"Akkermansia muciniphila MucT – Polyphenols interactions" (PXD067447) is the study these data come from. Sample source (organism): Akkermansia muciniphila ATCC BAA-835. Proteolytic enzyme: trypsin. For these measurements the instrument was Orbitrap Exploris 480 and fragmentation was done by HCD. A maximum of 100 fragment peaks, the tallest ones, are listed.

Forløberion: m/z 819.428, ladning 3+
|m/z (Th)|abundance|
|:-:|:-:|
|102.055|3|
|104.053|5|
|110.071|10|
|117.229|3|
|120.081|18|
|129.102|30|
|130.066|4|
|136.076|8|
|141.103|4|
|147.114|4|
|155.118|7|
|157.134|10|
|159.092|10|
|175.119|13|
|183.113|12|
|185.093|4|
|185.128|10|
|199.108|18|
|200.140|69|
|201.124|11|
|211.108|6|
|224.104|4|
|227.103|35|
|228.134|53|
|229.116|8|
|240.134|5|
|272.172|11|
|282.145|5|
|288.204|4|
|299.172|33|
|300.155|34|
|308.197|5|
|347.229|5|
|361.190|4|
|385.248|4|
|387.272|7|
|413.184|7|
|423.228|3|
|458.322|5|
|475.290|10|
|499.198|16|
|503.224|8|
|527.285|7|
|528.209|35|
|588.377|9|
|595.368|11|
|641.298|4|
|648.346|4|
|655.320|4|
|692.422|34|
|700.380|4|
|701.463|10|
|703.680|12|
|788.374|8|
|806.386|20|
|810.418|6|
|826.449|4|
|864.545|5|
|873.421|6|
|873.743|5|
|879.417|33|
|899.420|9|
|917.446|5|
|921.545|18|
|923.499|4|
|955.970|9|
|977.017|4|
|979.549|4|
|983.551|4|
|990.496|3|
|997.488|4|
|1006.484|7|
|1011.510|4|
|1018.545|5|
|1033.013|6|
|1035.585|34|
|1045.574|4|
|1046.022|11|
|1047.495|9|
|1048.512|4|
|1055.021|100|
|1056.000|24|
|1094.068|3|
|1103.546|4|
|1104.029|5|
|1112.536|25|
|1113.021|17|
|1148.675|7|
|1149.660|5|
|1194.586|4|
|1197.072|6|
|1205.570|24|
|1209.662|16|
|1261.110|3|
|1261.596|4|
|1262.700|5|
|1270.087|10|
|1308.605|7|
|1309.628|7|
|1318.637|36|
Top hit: MEHTPPLPSGFNINGYLIQSLK, very high
Calculated mass: 2455.2570 Da
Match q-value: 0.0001
Protein match: PDZ domain-containing protein (Amuc_2107, B2UPN8)
Position in protein: 1-22
Precursor neutral mass: 2455.262 Da
Order not fixed by the main ion series: M1-T4, P5-L7, P8-G10, G15-Y16, S20-L21
What each peak is: [(1035.585, "y9"), (129.102, "y1-H2O"), (806.386, "b7"), (120.081, "F immonium"), (921.545, "y8"), (499.198, "b4"), (701.463, "y6"), (110.071, "H immonium"), (475.290, "y4"), (1047.495, "b10"), (588.377, "y5"), (788.374, "b7-H2O"), (136.076, "Y immonium"), (1308.605, "b12"), (1148.675, "y10"), (347.229, "y3"), (1018.545, "y9-NH3"), (1262.700, "y11"), (104.053, "M immonium"), (147.114, "y1"), (979.549, "y18²⁺"), (102.055, "E immonium")]